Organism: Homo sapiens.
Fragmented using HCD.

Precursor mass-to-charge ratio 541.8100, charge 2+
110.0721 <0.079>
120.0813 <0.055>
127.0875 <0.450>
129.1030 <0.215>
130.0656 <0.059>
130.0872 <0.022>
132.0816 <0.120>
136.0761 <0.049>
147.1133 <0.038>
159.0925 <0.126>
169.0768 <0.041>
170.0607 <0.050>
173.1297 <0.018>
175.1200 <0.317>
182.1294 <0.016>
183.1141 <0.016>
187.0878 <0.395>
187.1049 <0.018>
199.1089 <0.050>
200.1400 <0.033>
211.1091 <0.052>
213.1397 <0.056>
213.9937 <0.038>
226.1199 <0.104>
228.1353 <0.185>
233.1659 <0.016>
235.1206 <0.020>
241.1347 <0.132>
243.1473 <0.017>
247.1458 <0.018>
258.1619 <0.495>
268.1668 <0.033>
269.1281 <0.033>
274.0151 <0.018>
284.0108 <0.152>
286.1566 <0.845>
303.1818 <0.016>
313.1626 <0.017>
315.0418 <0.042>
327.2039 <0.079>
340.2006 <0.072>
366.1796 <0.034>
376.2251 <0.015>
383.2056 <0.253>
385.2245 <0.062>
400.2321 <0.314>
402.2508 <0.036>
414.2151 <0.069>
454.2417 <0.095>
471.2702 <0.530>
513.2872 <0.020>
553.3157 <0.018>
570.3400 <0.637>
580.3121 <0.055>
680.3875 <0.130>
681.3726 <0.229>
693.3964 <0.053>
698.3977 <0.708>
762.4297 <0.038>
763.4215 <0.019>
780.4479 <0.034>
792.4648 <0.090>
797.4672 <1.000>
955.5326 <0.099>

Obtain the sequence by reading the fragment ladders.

For the precursor at m/z 541.8100 in charge state 2+, the neutral mass is 1081.605 Da.

y ladder, starting at 19.018 for water plus a proton, read from the C-terminus:
y1 175.1200: +156.1022 = R
y2 303.1818: +128.0618 = Q
y3 400.2321: +97.0503 = P
y4 471.2702: +71.0381 = A
y5 570.3400: +99.0698 = V
y6 698.3977: +128.0577 = Q
y7 797.4672: +99.0695 = V
Last y ion to whole peptide (MH+): 285.15 = a gap that could be E + R, or V + W

Take a proton (1.007) as the start and read the b series from the N-terminus:
b2 286.1566: +285.1493 = a gap that could be E + R, or V + W
b3 385.2245: +99.0679 = V
b4 513.2872: +128.0627 = Q
b 780.4479: +267.1607 = a stretch of undetermined residues
What is left from the last b ion to MH+ less water: 284.15 = a gap that could be Q + R

Partial sequence: (285.1493 Da)VQVAPQR.

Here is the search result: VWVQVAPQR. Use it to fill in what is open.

Gap 285.1493 -> VW (285.148)
Whole peptide: calculated 1081.603 Da, measured 1081.605.

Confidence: almost certain
Assigned peaks: Imm-W 159.0925, y1 175.1200, internal VQ-CO 200.1400, internal PQ 226.1199, internal VQ 228.1353, a2 258.1619, internal VAP 268.1668, b2 286.1566, y2 303.1818, internal VQV 327.2039, y3-NH3 383.2056, b3 385.2245, y3 400.2321, internal WVQ 414.2151, y4-NH3 454.2417, y4 471.2702, b4 513.2872, y5-NH3 553.3157, y5 570.3400, y6-NH3 681.3726, y6 698.3977, b7-H2O 762.4297, b7-NH3 763.4215, b7 780.4479, y7 797.4672